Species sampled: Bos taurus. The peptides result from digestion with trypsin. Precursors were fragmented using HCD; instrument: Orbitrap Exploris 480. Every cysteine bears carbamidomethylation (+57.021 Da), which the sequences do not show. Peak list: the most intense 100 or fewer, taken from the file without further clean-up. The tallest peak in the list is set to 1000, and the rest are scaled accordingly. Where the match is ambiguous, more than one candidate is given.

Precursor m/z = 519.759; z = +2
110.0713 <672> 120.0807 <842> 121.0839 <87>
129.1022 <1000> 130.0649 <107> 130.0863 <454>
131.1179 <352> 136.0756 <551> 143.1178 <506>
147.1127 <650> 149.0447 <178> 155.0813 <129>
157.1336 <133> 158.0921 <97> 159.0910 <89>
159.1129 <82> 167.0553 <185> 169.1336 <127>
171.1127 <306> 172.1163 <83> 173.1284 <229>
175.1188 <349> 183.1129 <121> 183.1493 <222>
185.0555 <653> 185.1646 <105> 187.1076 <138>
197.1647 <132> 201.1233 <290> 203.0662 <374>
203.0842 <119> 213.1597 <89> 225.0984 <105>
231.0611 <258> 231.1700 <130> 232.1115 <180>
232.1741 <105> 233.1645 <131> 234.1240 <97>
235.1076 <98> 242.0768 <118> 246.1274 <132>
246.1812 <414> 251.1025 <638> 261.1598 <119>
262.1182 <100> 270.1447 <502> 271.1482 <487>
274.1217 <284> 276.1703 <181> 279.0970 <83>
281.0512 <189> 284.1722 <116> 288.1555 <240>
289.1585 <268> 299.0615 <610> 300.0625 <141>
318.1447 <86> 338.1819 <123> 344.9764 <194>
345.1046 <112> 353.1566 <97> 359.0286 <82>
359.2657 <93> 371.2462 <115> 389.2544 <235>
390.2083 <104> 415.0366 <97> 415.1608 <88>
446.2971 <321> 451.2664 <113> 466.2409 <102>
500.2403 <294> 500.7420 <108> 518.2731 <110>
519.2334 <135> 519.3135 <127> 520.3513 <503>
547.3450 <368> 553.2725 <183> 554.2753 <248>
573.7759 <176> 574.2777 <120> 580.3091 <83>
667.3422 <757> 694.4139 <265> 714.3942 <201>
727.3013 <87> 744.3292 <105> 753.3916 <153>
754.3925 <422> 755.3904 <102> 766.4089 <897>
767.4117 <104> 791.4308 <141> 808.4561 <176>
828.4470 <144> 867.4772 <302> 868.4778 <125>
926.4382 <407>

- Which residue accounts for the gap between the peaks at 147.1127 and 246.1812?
  The distance between the peaks is 99.0685, which fits the residue mass of valine (V), 99.0684.

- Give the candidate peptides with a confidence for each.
  DDNFTSIVK
Certainty: 99%

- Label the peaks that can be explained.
  120.0807: immonium F
121.0839: immonium F 13C
129.1022: y1-18
130.0863: y1-17
147.1127: y1
203.0662: a2
231.0611: b2
246.1812: y2
345.1046: b3
359.2657: y3
446.2971: y4
547.3450: y5
694.4139: y6
791.4308: y7-17
808.4561: y7

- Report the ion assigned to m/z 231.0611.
  The signal at m/z 231.0611 is annotated b2: the first 2 residues (DD), charge 1+.